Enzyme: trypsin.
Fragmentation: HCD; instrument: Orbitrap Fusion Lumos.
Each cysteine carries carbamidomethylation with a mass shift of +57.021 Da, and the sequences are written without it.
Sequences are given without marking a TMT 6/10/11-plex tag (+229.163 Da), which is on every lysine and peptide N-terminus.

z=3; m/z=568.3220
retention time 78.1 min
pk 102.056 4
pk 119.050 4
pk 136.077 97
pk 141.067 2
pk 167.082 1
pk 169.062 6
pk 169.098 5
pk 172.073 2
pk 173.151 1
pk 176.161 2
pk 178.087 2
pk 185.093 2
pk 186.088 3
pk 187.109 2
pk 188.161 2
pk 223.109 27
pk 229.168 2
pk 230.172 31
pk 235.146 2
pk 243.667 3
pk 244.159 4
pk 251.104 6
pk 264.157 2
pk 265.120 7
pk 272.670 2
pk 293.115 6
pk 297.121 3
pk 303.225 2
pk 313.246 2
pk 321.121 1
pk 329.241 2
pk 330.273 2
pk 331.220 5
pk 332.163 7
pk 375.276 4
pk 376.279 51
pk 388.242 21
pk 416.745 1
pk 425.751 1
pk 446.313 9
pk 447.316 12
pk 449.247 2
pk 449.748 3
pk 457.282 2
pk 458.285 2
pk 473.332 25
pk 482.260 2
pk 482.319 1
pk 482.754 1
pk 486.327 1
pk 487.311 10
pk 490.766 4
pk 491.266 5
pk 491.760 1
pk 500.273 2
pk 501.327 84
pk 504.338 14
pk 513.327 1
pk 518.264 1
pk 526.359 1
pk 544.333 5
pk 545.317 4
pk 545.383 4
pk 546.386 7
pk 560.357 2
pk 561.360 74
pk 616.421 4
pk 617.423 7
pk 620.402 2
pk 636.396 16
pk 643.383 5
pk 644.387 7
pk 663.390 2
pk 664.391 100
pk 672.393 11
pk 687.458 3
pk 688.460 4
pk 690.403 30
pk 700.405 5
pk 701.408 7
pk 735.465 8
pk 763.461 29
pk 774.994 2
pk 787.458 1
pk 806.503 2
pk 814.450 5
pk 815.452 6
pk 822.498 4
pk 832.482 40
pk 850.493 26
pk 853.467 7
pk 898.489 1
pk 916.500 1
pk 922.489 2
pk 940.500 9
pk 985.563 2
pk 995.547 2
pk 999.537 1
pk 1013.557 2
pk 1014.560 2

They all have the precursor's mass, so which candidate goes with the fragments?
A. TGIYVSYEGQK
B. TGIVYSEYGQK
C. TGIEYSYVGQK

Best fit: A
Matched b and y ions stand at 13 for A, 10 for B and 6 for C.

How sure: very strong
Peak identities:
376.279 y1
504.338 y2
561.360 y3
690.403 y4
853.467 y5
940.500 y6
331.220 b1
388.242 b2
501.327 b3
664.391 b4
763.461 b5
850.493 b6
1013.557 b7
486.327 y2-H2O
487.311 y2-NH3
244.159 y2-NH3(2+)
544.333 y3-NH3
272.670 y3-NH3(2+)
672.393 y4-H2O
922.489 y6-H2O
832.482 b6-H2O
995.547 b7-H2O
303.225 a1
473.332 a3
636.396 a4
735.465 a5
822.498 a6
985.563 a7
169.098 int(VS-H2O)
186.088 int(GQ)
187.109 int(VS)
223.109 int(SY-CO)
251.104 int(SY)
265.120 int(YE-CO)
293.115 int(YE)
102.056 immonium E
136.077 immonium Y
230.172 tag ion
1014.560 b7 isotope
Looks chimeric with: LDSVGNTTAAVAK (3+), giving y2 447.316, b2 458.285, b3 545.317, y3 546.386, y4 617.423, b4 644.387, y5 688.460, b5 701.408, b6 815.452, b7 916.500